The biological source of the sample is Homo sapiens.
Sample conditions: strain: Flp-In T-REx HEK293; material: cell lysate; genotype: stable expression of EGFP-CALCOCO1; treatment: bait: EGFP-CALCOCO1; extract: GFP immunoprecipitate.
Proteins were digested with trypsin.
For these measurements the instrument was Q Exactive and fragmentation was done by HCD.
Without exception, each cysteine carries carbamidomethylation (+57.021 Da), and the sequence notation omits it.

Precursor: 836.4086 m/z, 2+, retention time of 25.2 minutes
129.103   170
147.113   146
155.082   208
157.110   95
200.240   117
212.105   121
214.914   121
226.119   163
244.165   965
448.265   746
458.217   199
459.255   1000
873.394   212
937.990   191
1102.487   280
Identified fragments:
y1-H2O 129.10
y1 147.11
internal PGA 226.12
y2 244.17
b3 458.22
b7 873.39
b9 1102.49
Proposed sequence: RWDQTADQTPGATPK
Certainty: 0.90
PTMs: none
Calculated monoisotopic mass: 1670.8012 Da
Mass error: +0.8 ppm
Intensity explained: 45%
Backbone bonds with an ion: 5 of 14
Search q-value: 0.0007
Protein: Splicing factor 3B subunit 1 (SF3B1, O75533)
Residues: 199-213
Protein's organism: Homo sapiens
Stretches of unproven order: R1-D3, Q4-D7, Q8-T9, P10-T13